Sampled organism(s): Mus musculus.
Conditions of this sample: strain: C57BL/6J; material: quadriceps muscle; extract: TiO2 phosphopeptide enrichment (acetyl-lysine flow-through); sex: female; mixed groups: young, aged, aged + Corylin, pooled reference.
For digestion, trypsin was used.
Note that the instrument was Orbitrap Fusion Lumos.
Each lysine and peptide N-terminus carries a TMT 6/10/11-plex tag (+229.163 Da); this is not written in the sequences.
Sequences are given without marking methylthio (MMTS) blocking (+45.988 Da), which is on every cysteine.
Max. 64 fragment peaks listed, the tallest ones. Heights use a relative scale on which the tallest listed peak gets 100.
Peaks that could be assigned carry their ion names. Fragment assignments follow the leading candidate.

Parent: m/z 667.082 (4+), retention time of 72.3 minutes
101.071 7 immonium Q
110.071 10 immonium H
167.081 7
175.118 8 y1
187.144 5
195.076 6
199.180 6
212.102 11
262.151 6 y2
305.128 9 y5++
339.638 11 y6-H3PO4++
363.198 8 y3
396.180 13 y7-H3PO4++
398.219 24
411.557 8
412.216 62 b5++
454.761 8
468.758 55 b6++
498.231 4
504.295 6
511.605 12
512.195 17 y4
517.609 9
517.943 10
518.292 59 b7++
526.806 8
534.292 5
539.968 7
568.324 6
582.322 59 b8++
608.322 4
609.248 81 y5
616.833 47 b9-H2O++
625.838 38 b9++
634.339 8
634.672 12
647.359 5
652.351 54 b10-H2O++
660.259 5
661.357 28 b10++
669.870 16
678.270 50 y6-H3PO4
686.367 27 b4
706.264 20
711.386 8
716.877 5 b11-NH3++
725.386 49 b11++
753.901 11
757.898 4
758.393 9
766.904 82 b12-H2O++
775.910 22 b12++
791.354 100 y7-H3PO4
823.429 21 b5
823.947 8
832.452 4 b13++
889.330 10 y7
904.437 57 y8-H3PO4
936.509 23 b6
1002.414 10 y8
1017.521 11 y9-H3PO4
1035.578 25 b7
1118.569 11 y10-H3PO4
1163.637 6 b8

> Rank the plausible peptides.
VENNHLVQSAQTLLLS[+79.9663]PCTSR
Confidence: confident
Next best: none close

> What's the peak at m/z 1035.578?
m/z: 1035.578 | Ion: b7 | Description: the first 7 residues (VENNHLV), charge 1+

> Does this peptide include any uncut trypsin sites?
No missed sites.